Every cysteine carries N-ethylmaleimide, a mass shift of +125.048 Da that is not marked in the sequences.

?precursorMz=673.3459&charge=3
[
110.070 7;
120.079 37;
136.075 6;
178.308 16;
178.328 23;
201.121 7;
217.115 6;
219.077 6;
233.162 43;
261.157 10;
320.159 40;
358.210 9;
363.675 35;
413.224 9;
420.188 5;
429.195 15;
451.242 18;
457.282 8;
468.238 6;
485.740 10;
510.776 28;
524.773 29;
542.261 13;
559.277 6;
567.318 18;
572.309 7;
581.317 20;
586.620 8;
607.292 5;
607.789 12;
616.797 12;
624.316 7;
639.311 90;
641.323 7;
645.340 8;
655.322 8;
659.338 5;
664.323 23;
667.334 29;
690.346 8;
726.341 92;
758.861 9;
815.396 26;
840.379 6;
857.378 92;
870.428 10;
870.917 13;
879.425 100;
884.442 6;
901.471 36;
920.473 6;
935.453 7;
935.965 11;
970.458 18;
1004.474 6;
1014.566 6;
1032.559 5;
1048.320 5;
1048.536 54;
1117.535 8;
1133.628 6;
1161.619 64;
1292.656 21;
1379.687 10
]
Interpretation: FIQLRQDFLMSPEHTR (confident)
Modifications: none
Matched intensity: 82%
Bonds covered: 12 of 15
Neutral mass: 2017.016 Da
Residues whose order the peaks leave open: R5-Q6, H14-R16
Ions assigned:
m/z 110.070: immonium H
m/z 120.079: immonium F
m/z 219.077: int(MS)
m/z 233.162: a2
m/z 261.157: b2
m/z 320.159: y5 2+
m/z 363.675: y6 2+
m/z 413.224: y3
m/z 420.188: y7-H2O 2+
m/z 429.195: y7 2+
m/z 451.242: b7 2+
m/z 485.740: y8 2+
m/z 524.773: b8 2+
m/z 542.261: y4
m/z 559.277: y9 2+
m/z 572.309: b9-H2O 2+
m/z 581.317: b9 2+
m/z 586.620: y14 3+
m/z 607.789: y10-H2O 2+
m/z 616.797: y10 2+
m/z 624.316: y15 3+
m/z 639.311: y5
m/z 667.334: precursor-H2O 3+
m/z 690.346: b11 2+
m/z 726.341: y6
m/z 758.861: y12 2+
m/z 815.396: y13 2+
m/z 857.378: y7
m/z 870.428: y14-H2O 2+
m/z 870.917: y14-NH3 2+
m/z 879.425: y14 2+
m/z 884.442: b7-NH3
m/z 901.471: b7
m/z 935.965: y15 2+
m/z 970.458: y8
m/z 1048.536: b8
m/z 1117.535: y9
m/z 1133.628: a9
m/z 1161.619: b9
m/z 1292.656: b10
m/z 1379.687: b11

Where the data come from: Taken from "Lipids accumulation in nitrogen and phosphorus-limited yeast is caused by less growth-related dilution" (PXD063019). Species listed for the study: Yarrowia lipolytica and Rhodotorula toruloides. Conditions of this sample: strain: IFO0880; material: cells; method: label-free data-dependent acquisition, Orbitrap Fusion Lumos. The sample was digested using trypsin. Ion dissociation was performed by HCD.